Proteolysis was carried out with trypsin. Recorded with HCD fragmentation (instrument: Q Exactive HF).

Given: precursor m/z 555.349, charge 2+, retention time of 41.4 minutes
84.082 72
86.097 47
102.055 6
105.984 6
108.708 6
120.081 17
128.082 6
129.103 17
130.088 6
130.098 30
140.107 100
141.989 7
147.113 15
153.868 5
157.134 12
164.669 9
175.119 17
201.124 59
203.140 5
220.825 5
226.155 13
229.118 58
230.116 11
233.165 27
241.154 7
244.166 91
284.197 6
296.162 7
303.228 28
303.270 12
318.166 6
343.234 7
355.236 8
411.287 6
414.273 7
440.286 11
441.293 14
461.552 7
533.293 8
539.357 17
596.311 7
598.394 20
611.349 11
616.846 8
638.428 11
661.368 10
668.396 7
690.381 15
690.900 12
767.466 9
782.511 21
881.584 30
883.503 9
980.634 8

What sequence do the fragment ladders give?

Neutral precursor mass: 1108.683 Da, from m/z 555.349 at charge 2+.

y series, reading in from the C-terminus, initial value water plus a proton (19.018):
y1 147.113: +128.095 = K
y2 244.166: +97.053 = P
y3 343.234: +99.068 = V
y4 414.273: +71.039 = A
y? 598.394: +184.121 = tentatively A + L/I, order unknown
y? 782.511: +184.117 = tentatively A + L/I, order unknown
y? 881.584: +99.073 = V
From the last y ion to the intact peptide (MH+): 228.11 = tentatively D + L/I, or E + V, or M + P, order unknown

From a start of one proton (1.007), the b ions read from the N-terminal end:
b2 229.118: +228.111 = tentatively D + L/I, or E + V, or M + P, order unknown
b? 767.466: +538.348 = an unassigned stretch
The gap from the last b ion to the whole peptide (MH+, less water) is 324.21, which corresponds to an unassigned stretch

Combined: {228.111}V{184.117}{184.121}AVPK. These steps give only the mass of each gap.

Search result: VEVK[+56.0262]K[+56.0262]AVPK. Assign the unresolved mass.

228.111 Da is VE, whose residues add up to 228.111.
184.117 Da is K[+56.0262], whose residues add up to 184.121.
184.121 Da is K[+56.0262], whose residues add up to 184.121.
The whole peptide comes to 1108.686 Da, against 1108.683 measured.

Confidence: 90%
Fragment assignments: y2 244.166, Imm-K-NH3 84.082, a2 201.124, b2 229.118, y7 881.584, y6 782.511, y5 598.394, VK[+56.0262]K[+56.0262]A internal 539.357, y1-H2O 129.103, y1 147.113, y7++ 441.293, y2-H2O 226.155, K[+56.0262]K[+56.0262]A internal 440.286, b6 767.466, K[+56.0262]AV internal 355.236, y4 414.273, y3 343.234, y1-NH3 130.088, Imm-E 102.055